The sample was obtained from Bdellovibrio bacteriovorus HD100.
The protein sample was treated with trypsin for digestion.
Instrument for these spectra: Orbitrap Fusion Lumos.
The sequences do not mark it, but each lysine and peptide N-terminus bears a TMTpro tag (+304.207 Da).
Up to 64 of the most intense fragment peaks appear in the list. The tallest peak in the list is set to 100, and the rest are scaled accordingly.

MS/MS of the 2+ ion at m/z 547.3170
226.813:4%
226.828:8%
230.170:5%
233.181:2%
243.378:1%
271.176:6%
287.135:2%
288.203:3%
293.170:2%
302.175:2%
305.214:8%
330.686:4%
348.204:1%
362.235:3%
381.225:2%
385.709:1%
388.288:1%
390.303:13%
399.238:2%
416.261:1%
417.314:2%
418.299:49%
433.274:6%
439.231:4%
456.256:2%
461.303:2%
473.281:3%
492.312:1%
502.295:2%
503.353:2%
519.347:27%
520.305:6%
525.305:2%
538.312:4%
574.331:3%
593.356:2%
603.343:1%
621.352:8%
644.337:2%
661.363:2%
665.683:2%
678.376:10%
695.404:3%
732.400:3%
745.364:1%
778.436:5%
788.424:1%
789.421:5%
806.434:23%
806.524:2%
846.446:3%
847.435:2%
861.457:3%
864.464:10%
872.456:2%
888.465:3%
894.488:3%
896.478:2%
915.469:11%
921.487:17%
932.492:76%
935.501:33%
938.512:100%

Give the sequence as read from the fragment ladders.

The precursor at m/z 547.3170, charge 2+, has a neutral mass of 1092.619 Da.

y series read C-terminus first; origin at water plus a proton (19.018):
y2 288.203: +269.185 = a gap that fits L/I + R (order open)
y3 416.261: +128.058 = Q
y4 473.281: +57.020 = G
y5 574.331: +101.050 = T
y6 661.363: +87.032 = S
y7 732.400: +71.037 = A
What remains between the final y ion and the whole peptide (MH+)? 361.23 = G with the terminal +304.21

The b-ion series, read from the N-terminus, with a start of 1.007 (one proton):
b1 362.235: +361.228 = G with the terminal +304.21
b2 433.274: +71.039 = A
b3 520.305: +87.031 = S
b4 621.352: +101.047 = T
b5 678.376: +57.024 = G
b6 806.434: +128.058 = Q
From the end of the b ladder to the whole peptide (MH+, less water): 269.18 = a gap that fits L/I + R (order open)

That gives GASTGQ{269.185}; these steps do not settle the rest.

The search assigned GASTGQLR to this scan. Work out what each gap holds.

269.185 Da is LR, whose residues add up to 269.185.
Peptide mass: 1092.621 Da (calculated).

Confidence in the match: high
What each peak is:
806.434,b6+
678.376,b5+
305.214,intact tag
621.352,b4+
520.305,b3+
271.176,y2-NH3+
433.274,b2+
778.436,a6+
538.312,precursor-H2O++
574.331,y5+
288.203,y2+
732.400,y7+
362.235,b1+
473.281,y4+
661.363,y6+
593.356,a4+
399.238,y3-NH3+
456.256,y4-NH3+
502.295,b3-H2O+
644.337,y6-NH3+
603.343,b4-H2O+
788.424,b6-H2O+
492.312,a3+
416.261,y3+